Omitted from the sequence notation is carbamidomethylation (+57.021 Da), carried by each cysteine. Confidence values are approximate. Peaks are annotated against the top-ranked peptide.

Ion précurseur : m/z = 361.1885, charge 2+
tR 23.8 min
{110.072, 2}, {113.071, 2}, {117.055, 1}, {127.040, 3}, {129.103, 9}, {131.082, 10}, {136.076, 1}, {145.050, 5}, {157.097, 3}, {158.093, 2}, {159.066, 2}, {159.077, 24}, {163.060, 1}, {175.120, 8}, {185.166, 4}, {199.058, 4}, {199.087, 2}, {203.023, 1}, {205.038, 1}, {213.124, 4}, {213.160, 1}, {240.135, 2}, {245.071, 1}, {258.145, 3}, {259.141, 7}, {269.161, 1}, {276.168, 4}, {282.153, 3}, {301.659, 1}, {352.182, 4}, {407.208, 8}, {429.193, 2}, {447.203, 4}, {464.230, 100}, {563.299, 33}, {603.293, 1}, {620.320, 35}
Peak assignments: 175.12 y1 +R | 276.17 y2 +T | 407.21 y3 +M | 464.23 y4 +G | 563.30 y5 +V | 282.15 y5 2+ | 620.32 y6 +G | 159.08 b2 +TG | 258.15 b3 +V | 158.09 y1-NH3 | 259.14 y2-NH3 | 447.20 y4-NH3 | 603.29 y6-NH3 | 301.66 y6-H2O 2+ | 240.14 b3-H2O | 131.08 a2 | 352.18 parent-H2O 2+ | 129.10 int. GV-CO | 157.10 int. GV
ID: TGVGMTR
Confidence in the match: near certain
Competing matches: nothing close
Mods: none; Molecular formula: C28H52N10O10S; Calculated monoisotopic mass: 720.3589 Da; Source protein: Endoplasmin (HSP90B1, P14625); Protein positions: 150-156; Protein's organism: Homo sapiens; Observed mass: 720.362 Da; Order taken from the database: none

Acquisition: The sample comes from Homo sapiens. The peptide ions were fragmented by HCD.